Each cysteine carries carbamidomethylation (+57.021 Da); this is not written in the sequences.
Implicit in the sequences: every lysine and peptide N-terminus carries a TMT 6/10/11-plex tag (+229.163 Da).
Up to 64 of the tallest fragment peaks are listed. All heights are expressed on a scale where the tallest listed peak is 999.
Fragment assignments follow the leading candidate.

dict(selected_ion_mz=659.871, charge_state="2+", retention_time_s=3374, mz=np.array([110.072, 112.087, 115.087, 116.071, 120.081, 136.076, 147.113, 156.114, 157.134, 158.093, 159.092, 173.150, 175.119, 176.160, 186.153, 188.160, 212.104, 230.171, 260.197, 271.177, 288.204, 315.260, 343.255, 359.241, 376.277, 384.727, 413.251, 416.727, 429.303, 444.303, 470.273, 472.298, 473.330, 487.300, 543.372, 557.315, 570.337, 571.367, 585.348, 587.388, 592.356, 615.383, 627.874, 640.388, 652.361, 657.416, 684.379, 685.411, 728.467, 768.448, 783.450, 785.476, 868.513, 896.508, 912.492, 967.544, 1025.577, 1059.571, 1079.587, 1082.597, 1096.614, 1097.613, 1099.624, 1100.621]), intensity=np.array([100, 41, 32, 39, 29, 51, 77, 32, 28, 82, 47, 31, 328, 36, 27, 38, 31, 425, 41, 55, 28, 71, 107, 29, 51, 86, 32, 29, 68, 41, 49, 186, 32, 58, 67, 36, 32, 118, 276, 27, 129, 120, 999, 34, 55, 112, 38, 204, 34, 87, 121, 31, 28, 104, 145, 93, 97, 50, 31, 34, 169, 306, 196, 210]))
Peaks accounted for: [(112.087, "immonium R-NH3"), (158.093, "y1-NH3"), (175.119, "y1"), (230.171, "intact tag"), (271.177, "y2-NH3"), (288.204, "y2"), (315.260, "a1"), (343.255, "b1"), (359.241, "y3"), (444.303, "a2"), (470.273, "y4-NH3"), (472.298, "b2"), (487.300, "y4"), (543.372, "a3"), (570.337, "y5-CH4SO"), (571.367, "b3"), (627.874, "parent-CH4SO^2"), (657.416, "a4"), (684.379, "y6-CH4SO"), (685.411, "b4"), (768.448, "b5-CH4SO"), (783.450, "y7-CH4SO"), (896.508, "b6-CH4SO"), (912.492, "y8-CH4SO"), (967.544, "b7-CH4SO")]
Sequence: LEVNM(+15.99)QALR
Confidence: high
Not ruled out: none in contention
Formula: C53[13C]4H100N15[15N]O17S
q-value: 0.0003
From protein: Myosin heavy chain, non-muscle (zip, Q99323)
Location: 1649-1657
Measured neutral mass: 1317.727 Da

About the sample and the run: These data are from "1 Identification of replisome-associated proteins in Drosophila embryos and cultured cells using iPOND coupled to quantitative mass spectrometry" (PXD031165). Organism of origin: Drosophila melanogaster. Proteins were proteolysed with trypsin. The technique used to fragment the peptides was HCD.